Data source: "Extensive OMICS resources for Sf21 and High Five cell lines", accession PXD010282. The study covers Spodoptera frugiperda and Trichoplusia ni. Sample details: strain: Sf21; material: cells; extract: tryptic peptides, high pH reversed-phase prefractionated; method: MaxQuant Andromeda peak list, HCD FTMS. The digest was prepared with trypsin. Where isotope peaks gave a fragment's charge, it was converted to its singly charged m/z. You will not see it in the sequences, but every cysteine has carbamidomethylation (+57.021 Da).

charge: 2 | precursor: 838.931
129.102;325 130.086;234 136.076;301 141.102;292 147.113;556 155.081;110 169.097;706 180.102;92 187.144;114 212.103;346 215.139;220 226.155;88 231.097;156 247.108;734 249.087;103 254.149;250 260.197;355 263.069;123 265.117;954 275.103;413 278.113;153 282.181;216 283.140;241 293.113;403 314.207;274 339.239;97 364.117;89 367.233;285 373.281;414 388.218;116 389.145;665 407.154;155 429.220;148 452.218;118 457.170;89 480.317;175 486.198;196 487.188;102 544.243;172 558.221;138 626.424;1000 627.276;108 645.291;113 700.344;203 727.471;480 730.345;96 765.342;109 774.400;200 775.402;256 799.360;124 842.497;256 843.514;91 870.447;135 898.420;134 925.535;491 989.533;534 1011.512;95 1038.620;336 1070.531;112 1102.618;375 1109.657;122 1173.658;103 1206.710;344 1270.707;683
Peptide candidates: {"EYNPAIM[+15.9949]DTPGVLLK": "99%"}
PTMs: oxidation on M7; Molecular formula: C75H121N17O24S; Share of listed intensity explained: 77%; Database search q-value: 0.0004
What each peak is: 626.424 y6 | 265.117 a2 | 169.097 PA internal | 1270.707 y12 | 389.145 b3-H2O | 147.113 y1 | 989.533 y9 | 925.535 y9-CH4SO | 727.471 y7 | 373.281 y3 | 275.103 b2-H2O | 293.113 b2 | 1102.618 y10 | 260.197 y2 | 212.103 NP internal | 1206.710 y12-CH4SO | 1038.620 y10-CH4SO | 129.102 y1-H2O | 136.076 imm. Y | 141.102 PA-CO internal | 367.233 PGVL internal | 842.497 y8 | 254.149 PGV internal | 283.140 NPA internal | 130.086 y1-NH3 | 282.181 PAI internal | 486.198 b4-H2O | 480.317 PGVLL internal | 544.243 PAIM[+15.9949]D internal | 407.154 b3 | 278.113 YN internal | 558.221 b5-NH3 | 263.069 M[+15.9949]D internal | 1109.657 y11-CH4SO | 645.291 PAIM[+15.9949]DT internal | 155.081 PG internal | 1173.658 y11 | 487.188 b4-NH3 | 364.117 M[+15.9949]DT internal